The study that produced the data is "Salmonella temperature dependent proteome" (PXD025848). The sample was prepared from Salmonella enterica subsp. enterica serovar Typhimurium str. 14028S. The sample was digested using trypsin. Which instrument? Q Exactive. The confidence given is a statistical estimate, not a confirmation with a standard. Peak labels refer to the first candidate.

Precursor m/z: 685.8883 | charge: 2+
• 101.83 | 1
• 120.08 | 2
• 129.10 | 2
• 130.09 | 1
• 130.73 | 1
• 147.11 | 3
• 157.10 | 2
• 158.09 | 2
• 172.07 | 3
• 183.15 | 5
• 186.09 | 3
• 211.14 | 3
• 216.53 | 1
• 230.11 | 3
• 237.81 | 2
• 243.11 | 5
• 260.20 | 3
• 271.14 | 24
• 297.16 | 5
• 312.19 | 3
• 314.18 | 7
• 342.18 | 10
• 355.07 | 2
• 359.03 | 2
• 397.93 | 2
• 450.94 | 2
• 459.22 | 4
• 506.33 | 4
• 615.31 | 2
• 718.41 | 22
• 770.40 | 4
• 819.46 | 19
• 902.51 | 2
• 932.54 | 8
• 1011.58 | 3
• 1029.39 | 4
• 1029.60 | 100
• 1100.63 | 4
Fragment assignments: y1 at 147.11, y2 at 260.20, y4 at 506.33, y6 at 718.41, y7 at 819.46, y8 at 932.54, y9 at 1029.60, y10 at 1100.63, b2 at 157.10, b3 at 271.14, b4 at 342.18, y1-17 at 130.09, y9-18 at 1011.58, a2 at 129.10, a4 at 314.18, internal NA-28 at 158.09, internal GN at 172.07, internal PI-28 at 183.15, internal NA at 186.09, internal PI at 211.14, internal GNA at 243.11, internal PIT at 312.19, internal PDFV at 459.22, immonium F at 120.08
Peptide call: VGNAPITPDFVLK [99%]
PTMs: none | Monoisotopic mass: 1369.7606 Da | Bond coverage: 9 of 12 | Residues whose order the peaks leave open: V1-G2, P8-D9, F10-V11